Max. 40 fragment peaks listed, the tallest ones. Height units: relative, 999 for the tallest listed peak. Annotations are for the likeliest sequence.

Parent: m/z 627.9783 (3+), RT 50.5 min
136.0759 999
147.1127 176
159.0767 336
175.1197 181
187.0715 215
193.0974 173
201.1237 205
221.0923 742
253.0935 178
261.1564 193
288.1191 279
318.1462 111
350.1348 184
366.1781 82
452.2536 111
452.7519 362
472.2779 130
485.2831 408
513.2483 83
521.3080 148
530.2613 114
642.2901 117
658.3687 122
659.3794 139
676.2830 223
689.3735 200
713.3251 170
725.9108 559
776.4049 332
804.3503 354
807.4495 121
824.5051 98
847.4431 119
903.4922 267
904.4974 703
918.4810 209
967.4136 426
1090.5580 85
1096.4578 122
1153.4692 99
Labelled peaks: y1 at 147.1127; b2 at 253.0935; b3 at 366.1781; y4 at 472.2779; b4 at 513.2483; b5 at 642.2901; b6 at 713.3251
Peptide candidates: {"HDLFEAPEDKDLPVEK": "90%"}
PTMs: none
Formula: C84H128N20O29
Theoretical neutral mass: 1880.9156 Da
Intensity explained: 9%
Cleavages seen: 7 of 15
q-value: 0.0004
Protein: BCL-6 corepressor (Bcor, Q8CGN4)
Observed mass: 1880.913 Da

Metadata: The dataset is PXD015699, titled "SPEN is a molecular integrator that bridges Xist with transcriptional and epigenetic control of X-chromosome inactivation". Sample species: Mus musculus. Nuclear extracts from 50 million cells, sonication and Benzonase digestion, overnight GFP-trap magnetic agarose immunoprecipitation, five washes. Recorded for this sample: material: nuclear extract; extract: GFP-trap immunoprecipitate. Proteolysis was carried out with trypsin. Fragment spectra were generated by HCD and measured on Q Exactive HF-X.